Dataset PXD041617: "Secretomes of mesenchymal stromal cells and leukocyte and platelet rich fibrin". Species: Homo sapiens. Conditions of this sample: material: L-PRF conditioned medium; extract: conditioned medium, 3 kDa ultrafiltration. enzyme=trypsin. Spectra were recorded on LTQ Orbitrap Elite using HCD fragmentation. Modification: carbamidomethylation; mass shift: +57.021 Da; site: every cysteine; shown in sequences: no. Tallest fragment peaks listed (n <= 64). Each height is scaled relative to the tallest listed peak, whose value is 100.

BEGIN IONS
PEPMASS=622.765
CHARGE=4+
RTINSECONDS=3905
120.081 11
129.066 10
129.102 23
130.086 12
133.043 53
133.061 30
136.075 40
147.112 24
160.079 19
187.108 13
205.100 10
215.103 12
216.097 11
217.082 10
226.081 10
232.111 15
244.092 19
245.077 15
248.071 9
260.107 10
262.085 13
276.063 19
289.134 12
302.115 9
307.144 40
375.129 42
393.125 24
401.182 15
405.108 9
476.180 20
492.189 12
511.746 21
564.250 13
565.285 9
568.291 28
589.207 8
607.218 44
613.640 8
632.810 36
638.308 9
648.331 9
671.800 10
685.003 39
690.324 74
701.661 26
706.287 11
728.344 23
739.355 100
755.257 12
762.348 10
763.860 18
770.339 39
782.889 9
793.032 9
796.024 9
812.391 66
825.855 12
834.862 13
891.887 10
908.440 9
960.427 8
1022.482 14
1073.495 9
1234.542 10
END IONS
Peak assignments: y1 +K 147.11, y2 +C 307.14, y5 +MSL 638.31, y7 +NR 908.44, y8 +N 1022.48, y8^2 511.75, y9^2 +L 568.29, y10^2 +E 632.81, y11^2 +D 690.32, y12^2 +C 770.34, y13^2 +E 834.86, y14^2 +N 891.89, b3 +MTC 393.13, b4 +V 492.19, b5 +D 607.22, b6 +V 706.29, y1-H2O 129.10, y1-NH3 130.09, y2-H2O 289.13, y13-H2O^2 825.86, b5-H2O 589.21, a2 205.10, internal ECD 405.11, internal TCVD 476.18, imm(C(cam)) 133.04
Peptide: MTCVDVNECDELNNRMSLCK
Reliability: 99%
Monoisotopic mass: 2487.0321 Da
Intensity explained: 44%
Bonds covered: 14 of 19
Residues the ladder does not order: M1-C3, N14-R15, M16-L18